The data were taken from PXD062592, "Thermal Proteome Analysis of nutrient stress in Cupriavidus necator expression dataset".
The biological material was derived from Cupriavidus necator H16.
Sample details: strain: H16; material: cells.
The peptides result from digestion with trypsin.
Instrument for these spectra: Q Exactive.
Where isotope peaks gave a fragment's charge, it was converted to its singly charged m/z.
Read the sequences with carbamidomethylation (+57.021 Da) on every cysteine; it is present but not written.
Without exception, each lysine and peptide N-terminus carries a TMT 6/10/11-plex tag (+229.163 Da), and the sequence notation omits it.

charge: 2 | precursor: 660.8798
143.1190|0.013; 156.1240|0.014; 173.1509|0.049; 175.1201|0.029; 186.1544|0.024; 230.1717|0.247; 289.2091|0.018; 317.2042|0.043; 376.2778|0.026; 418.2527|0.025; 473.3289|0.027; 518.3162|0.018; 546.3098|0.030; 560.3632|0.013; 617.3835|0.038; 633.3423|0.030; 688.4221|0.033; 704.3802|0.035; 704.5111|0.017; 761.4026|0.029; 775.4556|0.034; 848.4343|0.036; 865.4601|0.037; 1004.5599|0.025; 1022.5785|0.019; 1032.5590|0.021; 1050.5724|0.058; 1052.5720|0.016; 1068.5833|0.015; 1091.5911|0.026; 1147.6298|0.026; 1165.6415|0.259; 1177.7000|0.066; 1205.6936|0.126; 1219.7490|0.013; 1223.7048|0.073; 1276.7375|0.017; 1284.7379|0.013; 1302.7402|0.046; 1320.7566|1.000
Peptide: STQSAGSKP - confident, 99%
Calculated monoisotopic mass: 1319.7451 Da
Observed mass: 1319.745 Da
Annotated peaks: 473.3289 is y2 | 560.3632 is y3 | 617.3835 is y4 | 688.4221 is y5 | 775.4556 is y6 | 1004.5599 is y8 | 317.2042 is b1 | 418.2527 is b2 | 546.3098 is b3 | 633.3423 is b4 | 704.3802 is b5 | 761.4026 is b6 | 848.4343 is b7 | 1205.6936 is b8 | 289.2091 is a1 | 518.3162 is a3 | 1177.7000 is a8 | 1320.7566 is p | 230.1717 is cleaved tag